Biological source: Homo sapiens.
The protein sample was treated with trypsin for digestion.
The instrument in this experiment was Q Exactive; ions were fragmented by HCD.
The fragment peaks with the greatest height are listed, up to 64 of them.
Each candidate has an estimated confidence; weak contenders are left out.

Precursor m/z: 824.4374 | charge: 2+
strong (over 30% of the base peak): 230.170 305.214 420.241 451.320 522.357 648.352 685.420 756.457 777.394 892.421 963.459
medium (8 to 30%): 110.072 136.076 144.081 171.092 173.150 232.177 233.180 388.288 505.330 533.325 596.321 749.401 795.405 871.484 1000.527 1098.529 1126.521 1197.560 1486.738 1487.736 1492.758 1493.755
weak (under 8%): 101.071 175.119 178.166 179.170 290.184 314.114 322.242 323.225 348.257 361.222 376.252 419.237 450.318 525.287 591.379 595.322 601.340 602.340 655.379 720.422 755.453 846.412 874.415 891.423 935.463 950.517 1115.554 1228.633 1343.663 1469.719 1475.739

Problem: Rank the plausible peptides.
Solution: (tmtpro)-DIDEN(deam)AYAK(tmtpro)
Conf.: secure

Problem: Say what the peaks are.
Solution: 420.241 = b1, 756.457 = y4, 892.421 = b5, 451.320 = y1, 648.352 = b3, 522.357 = y2, 685.420 = y3, 305.214 = whole tag, 963.459 = b6, 777.394 = b4, 871.484 = y5, 136.076 = imm Y, 533.325 = b2, 1126.521 = b7, 1000.527 = y6, 749.401 = a4, 1197.560 = b8, 505.330 = a2, 1098.529 = y7-NH3, 935.463 = a6, 1115.554 = y7, 1228.633 = y8, 874.415 = b5-H2O

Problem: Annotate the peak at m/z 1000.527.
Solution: The ion at m/z 1000.527 is y6, corresponding to the last 6 residues (ENAYAK), charge 1+.